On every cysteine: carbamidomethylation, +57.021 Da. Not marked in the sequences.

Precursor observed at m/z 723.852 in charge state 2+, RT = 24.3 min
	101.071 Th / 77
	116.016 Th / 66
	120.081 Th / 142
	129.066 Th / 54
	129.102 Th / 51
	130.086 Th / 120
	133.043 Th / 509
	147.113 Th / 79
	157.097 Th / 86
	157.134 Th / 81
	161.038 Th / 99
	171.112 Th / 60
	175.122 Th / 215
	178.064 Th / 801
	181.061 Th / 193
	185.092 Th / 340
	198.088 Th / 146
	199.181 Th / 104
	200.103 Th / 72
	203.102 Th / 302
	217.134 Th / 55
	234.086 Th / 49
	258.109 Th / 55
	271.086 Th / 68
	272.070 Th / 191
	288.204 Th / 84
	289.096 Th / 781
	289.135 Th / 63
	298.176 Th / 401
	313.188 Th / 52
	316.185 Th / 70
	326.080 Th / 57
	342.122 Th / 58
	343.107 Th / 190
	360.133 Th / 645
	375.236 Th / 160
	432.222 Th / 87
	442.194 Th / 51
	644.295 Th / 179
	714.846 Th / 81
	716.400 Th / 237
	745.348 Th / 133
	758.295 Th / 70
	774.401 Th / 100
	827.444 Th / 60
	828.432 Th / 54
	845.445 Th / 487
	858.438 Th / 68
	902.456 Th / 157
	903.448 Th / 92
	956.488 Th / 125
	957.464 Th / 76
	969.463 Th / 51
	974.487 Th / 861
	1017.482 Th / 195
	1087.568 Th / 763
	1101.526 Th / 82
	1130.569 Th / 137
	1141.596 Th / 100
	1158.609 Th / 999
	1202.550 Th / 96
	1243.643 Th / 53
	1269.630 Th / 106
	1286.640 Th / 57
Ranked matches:
* CQALEENNLSLR	almost certain
Modifications: only the fixed ones; Formula: C58H99N19O22S; Bonds covered: 8 of 11; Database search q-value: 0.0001; Measured neutral mass: 1445.689 Da; Order not fixed by the main ion series: C1-Q2, N7-L9
Assignments: 175.122 (y1); 288.204 (y2); 375.236 (y3); 716.400 (y6); 845.445 (y7); 974.487 (y8); 1087.568 (y9); 1158.609 (y10); 289.096 (b2); 360.133 (b3); 827.444 (y7-H2O); 828.432 (y7-NH3); 956.488 (y8-H2O); 957.464 (y8-NH3); 1141.596 (y10-NH3); 1269.630 (y11-NH3); 271.086 (b2-H2O); 272.070 (b2-NH3); 342.122 (b3-H2O); 343.107 (b3-NH3); 133.043 (a1); 714.846 (p-H2O^2); 200.103 (internal-QA); 313.188 (internal-QAL); 101.071 (immonium Q)

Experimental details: Proteins were cut into peptides with trypsin. The fragmentation method was HCD, and the measurements were made on Orbitrap Exploris 240.